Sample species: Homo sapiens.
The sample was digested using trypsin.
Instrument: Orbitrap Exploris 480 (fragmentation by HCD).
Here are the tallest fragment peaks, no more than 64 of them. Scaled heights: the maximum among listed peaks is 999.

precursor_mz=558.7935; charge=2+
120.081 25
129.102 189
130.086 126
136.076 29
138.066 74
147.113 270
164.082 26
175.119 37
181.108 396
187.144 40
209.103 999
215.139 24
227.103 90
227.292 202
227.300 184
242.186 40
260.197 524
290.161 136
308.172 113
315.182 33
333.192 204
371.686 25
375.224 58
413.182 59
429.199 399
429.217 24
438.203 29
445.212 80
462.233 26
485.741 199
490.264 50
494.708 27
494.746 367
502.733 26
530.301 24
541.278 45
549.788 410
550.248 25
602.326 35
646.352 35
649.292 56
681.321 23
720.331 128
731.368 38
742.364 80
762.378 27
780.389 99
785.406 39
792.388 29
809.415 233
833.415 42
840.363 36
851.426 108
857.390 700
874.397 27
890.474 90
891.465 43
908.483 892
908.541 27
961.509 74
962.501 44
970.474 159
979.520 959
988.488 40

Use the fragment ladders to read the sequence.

Precursor m/z 558.7935 at 2+ works out to 1115.572 Da neutral mass.

The y series goes from the C-terminus, and its starting value is water plus a proton (19.018):
y1 147.113: +128.095 = K
y2 260.197: +113.084 = L/I
y3 375.224: +115.027 = D
y5 646.352: +271.128 = a gap that may be D + R (this step gives no order)
y6 809.415: +163.063 = Y
y7 908.483: +99.068 = V
y8 979.520: +71.037 = A
MH+ minus the last y ion: 137.06 = H

b ladder from the N-terminus, baseline proton = 1.007:
b2 209.103: +208.096 = a gap that may be A + H (this step gives no order)
b3 308.172: +99.069 = V
b ion 742.364: +434.192 = a stretch that the mass alone does not identify
b ion 857.390: +115.026 = D
b ion 970.474: +113.084 = L/I
The last b ion falls 128.10 short of MH+ minus water, which corresponds to K

The steps fix HAVY<gap 271.128>DLK, where a mass stands for residues that they leave open. Leu and Ile weigh the same, so both are written L.

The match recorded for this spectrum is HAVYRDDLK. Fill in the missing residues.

- RD: calculated 271.128, observed 271.128
Calculated mass 1115.572 Da; observed 1115.572 Da.

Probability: 0.99
Identified fragments:
129.102	y1-18
130.086	y1-17
136.076	Imm-Y
147.113	y1
181.108	a2
209.103	b2
242.186	y2-18
260.197	y2
290.161	b3-18
308.172	b3
371.686	b6^2+
375.224	y3
429.199	b7^2+
485.741	b8^2+
490.264	y8^2+
549.788	p-18^2+
646.352	y5
742.364	b6
792.388	y6-17
809.415	y6
840.363	b7-17
857.390	b7
890.474	y7-18
891.465	y7-17
908.483	y7
961.509	y8-18
962.501	y8-17
970.474	b8
979.520	y8